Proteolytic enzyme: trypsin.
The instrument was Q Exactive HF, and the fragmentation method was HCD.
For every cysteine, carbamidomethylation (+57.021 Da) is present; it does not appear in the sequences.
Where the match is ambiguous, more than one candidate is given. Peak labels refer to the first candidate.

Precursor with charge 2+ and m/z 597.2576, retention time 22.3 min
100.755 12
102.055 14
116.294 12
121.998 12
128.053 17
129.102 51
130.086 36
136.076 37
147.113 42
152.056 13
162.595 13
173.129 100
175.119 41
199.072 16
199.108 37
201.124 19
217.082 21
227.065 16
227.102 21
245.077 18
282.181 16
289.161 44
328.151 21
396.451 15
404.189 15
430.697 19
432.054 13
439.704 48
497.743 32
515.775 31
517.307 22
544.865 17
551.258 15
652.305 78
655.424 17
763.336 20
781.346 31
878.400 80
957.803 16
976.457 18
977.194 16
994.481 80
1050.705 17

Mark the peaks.
175.119 (y1 +R), 289.161 (y2 +N), 404.189 (y3 +D), 551.258 (y4 +F), 652.305 (y5 +T), 781.346 (y6 +E), 878.400 (y7 +P), 439.704 (y7++), 245.077 (b2 +ED), 763.336 (y6-H2O), 430.697 (y7-H2O++), 227.065 (b2-H2O), 102.055 (a1), 217.082 (a2), 328.151 (internal PET)

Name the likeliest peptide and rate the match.
- EDAPETFDNR	99%